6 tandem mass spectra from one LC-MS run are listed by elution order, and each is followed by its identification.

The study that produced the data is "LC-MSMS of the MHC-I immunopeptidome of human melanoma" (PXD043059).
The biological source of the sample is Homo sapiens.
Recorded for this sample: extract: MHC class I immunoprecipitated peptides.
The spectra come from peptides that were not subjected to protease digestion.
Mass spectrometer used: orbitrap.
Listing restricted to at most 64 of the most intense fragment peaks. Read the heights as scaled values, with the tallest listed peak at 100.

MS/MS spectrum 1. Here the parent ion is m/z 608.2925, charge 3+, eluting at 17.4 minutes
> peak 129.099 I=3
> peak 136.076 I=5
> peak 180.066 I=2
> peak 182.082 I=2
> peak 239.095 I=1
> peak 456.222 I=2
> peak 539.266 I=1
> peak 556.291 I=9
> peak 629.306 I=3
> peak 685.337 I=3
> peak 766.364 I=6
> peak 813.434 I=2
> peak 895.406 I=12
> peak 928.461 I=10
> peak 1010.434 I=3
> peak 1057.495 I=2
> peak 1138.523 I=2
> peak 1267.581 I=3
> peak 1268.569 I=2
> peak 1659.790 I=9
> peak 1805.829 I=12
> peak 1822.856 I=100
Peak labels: {"y1 +Y": 182.082, "y5": 629.306, "y6 +H": 766.364, "y7 +E": 895.406, "y8 +D": 1010.434, "y9 +K": 1138.523, "y10 +E": 1267.581, "b4": 556.291, "b5 +E": 685.337, "b6 +K": 813.434, "b7 +D": 928.461, "b8 +E": 1057.495, "b4-NH3": 539.266, "b7-NH3(2+)": 456.222, "p": 1822.856, "immonium Y": 136.076}
Call: RQRDEKDEHGRAYY (confidence 0.99)
Mass error: +2.7 ppm; Share of listed intensity explained: 85%

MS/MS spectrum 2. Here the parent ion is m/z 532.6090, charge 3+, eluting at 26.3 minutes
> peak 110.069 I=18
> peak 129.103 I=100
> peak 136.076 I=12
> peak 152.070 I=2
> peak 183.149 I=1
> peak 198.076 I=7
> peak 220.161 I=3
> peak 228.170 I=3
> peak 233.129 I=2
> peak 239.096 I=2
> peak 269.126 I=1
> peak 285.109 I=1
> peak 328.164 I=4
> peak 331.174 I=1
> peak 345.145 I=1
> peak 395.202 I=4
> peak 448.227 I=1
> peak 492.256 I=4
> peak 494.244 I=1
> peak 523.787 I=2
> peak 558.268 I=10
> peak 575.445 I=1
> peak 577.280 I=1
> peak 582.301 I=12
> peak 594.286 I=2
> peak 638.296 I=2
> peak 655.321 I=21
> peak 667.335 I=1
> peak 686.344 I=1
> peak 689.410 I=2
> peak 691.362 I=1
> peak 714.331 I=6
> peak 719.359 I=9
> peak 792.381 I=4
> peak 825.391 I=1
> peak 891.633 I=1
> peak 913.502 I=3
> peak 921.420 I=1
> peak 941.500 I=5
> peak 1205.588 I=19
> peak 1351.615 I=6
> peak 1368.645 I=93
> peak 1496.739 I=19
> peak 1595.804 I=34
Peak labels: {"y3 +GRY": 395.202, "y4 +Y": 558.268, "y5 +P": 655.321, "y5(2+)": 328.164, "y6 +H": 792.381, "y7 +E": 921.420, "y11": 1368.645, "y12 +K": 1496.739, "b2 +VK": 228.170, "b8": 941.500, "y5-NH3": 638.296, "y11-NH3": 1351.615, "a8": 913.502, "p": 1595.804, "immonium Y": 136.076}
Call: VKGAYREHPYGRY (confidence 0.99)
Mass error: +2.9 ppm; Share of listed intensity explained: 52%

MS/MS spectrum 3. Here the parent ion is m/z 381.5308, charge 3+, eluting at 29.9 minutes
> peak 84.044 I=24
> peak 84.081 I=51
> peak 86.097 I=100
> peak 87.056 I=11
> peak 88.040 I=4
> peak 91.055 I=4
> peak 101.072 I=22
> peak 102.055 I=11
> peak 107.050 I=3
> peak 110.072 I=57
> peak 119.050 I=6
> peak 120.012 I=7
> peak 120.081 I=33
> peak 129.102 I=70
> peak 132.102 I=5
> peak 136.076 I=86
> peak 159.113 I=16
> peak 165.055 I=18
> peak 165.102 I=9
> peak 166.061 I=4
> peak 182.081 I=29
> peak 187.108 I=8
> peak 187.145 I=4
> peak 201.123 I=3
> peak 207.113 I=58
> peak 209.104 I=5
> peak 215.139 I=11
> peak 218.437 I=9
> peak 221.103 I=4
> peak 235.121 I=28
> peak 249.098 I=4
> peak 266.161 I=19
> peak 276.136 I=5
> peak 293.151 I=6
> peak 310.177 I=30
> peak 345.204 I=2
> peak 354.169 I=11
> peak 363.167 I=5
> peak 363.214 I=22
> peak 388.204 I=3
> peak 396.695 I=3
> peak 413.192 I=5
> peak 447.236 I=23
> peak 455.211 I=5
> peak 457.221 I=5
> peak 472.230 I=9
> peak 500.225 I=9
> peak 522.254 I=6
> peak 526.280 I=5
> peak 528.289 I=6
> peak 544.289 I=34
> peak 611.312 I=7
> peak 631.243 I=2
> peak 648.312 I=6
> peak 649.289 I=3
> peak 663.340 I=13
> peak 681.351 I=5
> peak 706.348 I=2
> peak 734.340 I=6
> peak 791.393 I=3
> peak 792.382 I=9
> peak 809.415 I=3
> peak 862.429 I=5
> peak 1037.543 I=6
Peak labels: {"y1 +Y": 182.081, "y2 +K": 310.177, "y3 +H": 447.236, "y4 +P": 544.289, "y5 +H": 681.351, "y8(2+) +SFQ": 522.254, "b2 +VS": 187.108, "y2-NH3": 293.151, "y4-H2O": 526.280, "y6-NH3": 792.382, "y6-NH3(2+)": 396.695, "a2": 159.113, "internal-SFQ": 363.167, "internal-PHK": 363.214, "internal-FQH": 413.192, "internal-SFQH": 500.225, "immonium Q-NH3": 84.044, "immonium K-NH3": 84.081, "immonium Q": 101.072, "immonium H": 110.072, "immonium F": 120.081, "immonium Y": 136.076}
Call: VSFQHPHKY (confidence 0.99)
Mass error: +3.2 ppm; Share of listed intensity explained: 49%

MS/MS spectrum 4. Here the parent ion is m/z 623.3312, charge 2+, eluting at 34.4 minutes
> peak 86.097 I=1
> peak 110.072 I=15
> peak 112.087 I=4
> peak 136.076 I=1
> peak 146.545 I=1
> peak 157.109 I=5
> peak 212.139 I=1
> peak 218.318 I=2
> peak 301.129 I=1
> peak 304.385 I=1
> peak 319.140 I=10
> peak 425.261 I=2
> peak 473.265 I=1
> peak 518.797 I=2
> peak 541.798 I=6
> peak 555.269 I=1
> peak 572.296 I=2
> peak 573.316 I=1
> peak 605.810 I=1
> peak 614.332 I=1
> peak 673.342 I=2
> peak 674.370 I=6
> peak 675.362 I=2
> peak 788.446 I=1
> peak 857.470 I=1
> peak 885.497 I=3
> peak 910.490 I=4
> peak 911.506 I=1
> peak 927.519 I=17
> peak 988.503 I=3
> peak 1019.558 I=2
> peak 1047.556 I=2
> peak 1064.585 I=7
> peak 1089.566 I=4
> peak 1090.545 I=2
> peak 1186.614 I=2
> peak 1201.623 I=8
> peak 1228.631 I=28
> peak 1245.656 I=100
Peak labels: {"y2 +HY": 319.140, "y4 +PR": 572.296, "y5 +T": 673.342, "y7 +AI": 857.470, "y8 +M": 988.503, "y9 +T": 1089.566, "b5": 573.316, "b6 +T": 674.370, "b8 +PR": 927.519, "b9 +H": 1064.585, "y2-H2O": 301.129, "y4-NH3": 555.269, "b8-NH3": 910.490, "b9-NH3": 1047.556, "p-H2O(2+)": 614.332, "p": 1245.656, "immonium L/I": 86.097, "immonium H": 110.072, "immonium R-NH3": 112.087, "immonium Y": 136.076}
Call: RTMAITPRHY (confidence 0.99)
Mass error: +2.4 ppm; Share of listed intensity explained: 72%

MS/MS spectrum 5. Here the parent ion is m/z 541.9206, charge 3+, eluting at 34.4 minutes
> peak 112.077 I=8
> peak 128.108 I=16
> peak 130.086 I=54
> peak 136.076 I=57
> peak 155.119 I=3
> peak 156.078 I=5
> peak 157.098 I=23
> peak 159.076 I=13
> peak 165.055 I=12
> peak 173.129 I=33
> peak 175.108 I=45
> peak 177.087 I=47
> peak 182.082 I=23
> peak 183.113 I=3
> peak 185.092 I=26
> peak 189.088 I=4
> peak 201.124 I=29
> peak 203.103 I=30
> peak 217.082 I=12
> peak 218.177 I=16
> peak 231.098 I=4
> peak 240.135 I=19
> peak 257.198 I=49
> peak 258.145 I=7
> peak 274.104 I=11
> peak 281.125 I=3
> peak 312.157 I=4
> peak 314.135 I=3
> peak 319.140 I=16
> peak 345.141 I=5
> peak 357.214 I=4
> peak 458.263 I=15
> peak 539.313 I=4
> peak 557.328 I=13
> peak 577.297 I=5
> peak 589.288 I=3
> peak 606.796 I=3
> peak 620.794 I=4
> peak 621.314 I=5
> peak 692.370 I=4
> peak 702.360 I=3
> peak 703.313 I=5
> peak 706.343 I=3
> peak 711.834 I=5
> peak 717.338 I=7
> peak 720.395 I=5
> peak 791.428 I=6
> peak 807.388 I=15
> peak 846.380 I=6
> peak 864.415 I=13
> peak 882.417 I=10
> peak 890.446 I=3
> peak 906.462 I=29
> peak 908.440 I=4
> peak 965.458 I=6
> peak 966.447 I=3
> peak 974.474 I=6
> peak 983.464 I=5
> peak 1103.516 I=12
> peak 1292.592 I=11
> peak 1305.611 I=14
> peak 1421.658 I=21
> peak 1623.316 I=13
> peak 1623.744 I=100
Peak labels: {"y1 +Y": 182.082, "y2 +H": 319.140, "y10": 1292.592, "y11 +E": 1421.658, "b2 +TT": 203.103, "b5 +EKE": 589.288, "b6 +L": 702.360, "b11": 1305.611, "b2-H2O": 185.092, "b3-H2O": 314.135, "a2": 175.108, "p": 1623.744, "immonium Y": 136.076}
Call: TTEKELRTECNHY (confidence 0.99)
Mass error: +2.5 ppm; Share of listed intensity explained: 37%

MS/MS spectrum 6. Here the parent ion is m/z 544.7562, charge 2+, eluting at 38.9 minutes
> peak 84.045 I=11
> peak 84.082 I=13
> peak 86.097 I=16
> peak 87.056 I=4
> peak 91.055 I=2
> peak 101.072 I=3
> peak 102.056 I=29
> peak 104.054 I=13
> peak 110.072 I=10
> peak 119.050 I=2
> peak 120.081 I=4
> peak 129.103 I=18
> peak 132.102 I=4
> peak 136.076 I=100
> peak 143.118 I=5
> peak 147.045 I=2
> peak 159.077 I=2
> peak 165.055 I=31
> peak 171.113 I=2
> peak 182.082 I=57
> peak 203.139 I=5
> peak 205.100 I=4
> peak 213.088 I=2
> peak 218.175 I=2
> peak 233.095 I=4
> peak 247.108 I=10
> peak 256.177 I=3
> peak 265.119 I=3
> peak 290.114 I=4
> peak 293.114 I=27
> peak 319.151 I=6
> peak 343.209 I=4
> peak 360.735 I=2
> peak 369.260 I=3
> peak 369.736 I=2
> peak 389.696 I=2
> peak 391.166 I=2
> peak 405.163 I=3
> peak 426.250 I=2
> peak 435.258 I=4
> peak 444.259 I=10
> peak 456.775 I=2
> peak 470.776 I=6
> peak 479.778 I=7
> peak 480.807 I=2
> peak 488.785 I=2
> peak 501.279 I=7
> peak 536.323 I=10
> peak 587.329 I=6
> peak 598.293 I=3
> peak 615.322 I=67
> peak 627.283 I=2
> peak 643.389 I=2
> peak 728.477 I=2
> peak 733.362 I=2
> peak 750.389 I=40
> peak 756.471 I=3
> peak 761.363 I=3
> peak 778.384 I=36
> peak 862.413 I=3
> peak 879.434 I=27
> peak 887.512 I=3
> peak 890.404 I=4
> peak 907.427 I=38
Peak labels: {"y1 +Y": 182.082, "b2 +RV": 256.177, "b3 +S": 343.209, "b4 +T": 444.259, "b5 +G": 501.279, "b6 +N": 615.322, "b7 +Y": 778.384, "b7(2+)": 389.696, "b8 +E": 907.427, "y2-H2O": 293.114, "b4-H2O": 426.250, "b6-NH3": 598.293, "b7-NH3": 761.363, "b8-NH3": 890.404, "a6": 587.329, "a7": 750.389, "a8": 879.434, "internal-TG": 159.077, "immonium E-H2O": 84.045, "immonium N": 87.056, "immonium E": 102.056, "immonium Y": 136.076}
Call: RVSTGNYEY (confidence 0.99)
Mass error: +4.0 ppm; Share of listed intensity explained: 68%